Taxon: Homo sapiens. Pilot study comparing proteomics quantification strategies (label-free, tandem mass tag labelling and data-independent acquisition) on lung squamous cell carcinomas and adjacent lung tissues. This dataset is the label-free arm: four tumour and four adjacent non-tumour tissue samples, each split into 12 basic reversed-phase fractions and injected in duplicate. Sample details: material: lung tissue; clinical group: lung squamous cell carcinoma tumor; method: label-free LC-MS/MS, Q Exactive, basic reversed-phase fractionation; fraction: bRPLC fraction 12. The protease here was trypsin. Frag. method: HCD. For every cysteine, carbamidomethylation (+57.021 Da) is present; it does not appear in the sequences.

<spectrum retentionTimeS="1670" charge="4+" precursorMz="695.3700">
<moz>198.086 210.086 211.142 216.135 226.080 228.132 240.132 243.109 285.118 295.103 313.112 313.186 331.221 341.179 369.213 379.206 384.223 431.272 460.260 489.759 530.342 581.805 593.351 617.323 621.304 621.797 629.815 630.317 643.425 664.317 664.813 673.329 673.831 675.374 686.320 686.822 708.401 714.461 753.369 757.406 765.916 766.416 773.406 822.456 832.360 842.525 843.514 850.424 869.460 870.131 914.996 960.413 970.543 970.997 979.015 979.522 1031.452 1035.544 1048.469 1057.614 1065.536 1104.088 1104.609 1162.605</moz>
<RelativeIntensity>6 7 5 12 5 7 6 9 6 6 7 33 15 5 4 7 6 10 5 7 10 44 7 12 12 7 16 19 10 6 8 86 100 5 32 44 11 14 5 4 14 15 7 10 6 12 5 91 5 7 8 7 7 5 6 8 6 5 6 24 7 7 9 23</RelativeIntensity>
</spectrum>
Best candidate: (carb)-QASIQHIQNAIDTEKSQQALVQKR selected as M+1 (low, 40%); or (carb)-QASIQHIQ(deam)NAIDTEKSQQALVQKR (very low, 20%); or (carb)-QASIQ(deam)HIQNAIDTEKSQQALVQKR (very low, 10%); or (carb)-Q(deam)ASIQHIQNAIDTEKSQQALVQKR (very low, 10%); or another sequence or form (very low, 20%)
From protein: ATP synthase peripheral stalk subunit b, mitochondrial (ATP5PB, P24539); Protein positions: 140-163
Fragment ions, taking the likeliest candidate: 673.83 b12-NH3²⁺ M+1, 673.33 b12-NH3²⁺, 313.19 internal QAL, 1057.61 y9, 766.42 y13²⁺ M+1, 714.46 y6, 765.92 y13²⁺, 842.53 y7, 708.40 y12²⁺, 431.27 y3, 530.34 y4, 822.46 y14²⁺, 643.43 y5, 243.11 b2, 915.00 y16²⁺, 979.52 y17²⁺ M+1, 593.35 y10²⁺, 313.11 b3-NH3, 1104.09 y19²⁺, 379.21 internal IQH, 979.02 y17²⁺, 226.08 b2-NH3, 869.46 y23³⁺, 757.41 y13-NH3²⁺